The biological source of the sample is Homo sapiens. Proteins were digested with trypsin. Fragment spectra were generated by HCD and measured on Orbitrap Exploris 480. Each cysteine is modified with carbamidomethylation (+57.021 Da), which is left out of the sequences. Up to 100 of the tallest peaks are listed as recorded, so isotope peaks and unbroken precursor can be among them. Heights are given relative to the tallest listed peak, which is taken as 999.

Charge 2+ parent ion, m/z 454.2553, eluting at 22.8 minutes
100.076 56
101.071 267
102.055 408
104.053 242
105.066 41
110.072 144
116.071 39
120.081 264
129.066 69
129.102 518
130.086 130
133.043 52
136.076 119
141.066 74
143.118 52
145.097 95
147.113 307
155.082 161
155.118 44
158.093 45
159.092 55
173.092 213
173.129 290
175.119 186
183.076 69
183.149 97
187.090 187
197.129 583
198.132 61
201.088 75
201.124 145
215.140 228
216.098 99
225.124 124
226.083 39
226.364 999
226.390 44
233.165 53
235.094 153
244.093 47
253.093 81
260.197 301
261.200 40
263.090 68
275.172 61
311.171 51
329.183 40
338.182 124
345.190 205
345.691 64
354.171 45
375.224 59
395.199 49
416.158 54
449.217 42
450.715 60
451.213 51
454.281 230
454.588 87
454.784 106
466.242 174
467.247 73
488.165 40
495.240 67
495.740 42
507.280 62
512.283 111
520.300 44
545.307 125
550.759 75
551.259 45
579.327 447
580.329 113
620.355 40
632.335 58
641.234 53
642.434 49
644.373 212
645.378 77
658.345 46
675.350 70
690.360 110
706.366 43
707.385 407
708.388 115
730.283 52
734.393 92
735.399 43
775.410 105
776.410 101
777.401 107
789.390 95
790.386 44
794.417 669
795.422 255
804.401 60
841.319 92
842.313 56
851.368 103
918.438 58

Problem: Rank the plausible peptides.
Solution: LSQLQYR
Posterior probability: 99%

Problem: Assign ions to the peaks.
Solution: 101.071 (imm. Q), 136.076 (imm. Y), 158.093 (y1-NH3), 173.129 (a2), 175.119 (y1), 201.124 (b2), 311.171 (b3-H2O), 329.183 (b3), 338.182 (y2), 449.217 (y3-NH3), 466.242 (y3), 467.247 (y3 isotope), 579.327 (y4), 580.329 (y4 isotope), 690.360 (y5-NH3), 707.385 (y5), 708.388 (y5 isotope), 794.417 (y6), 795.422 (y6 isotope)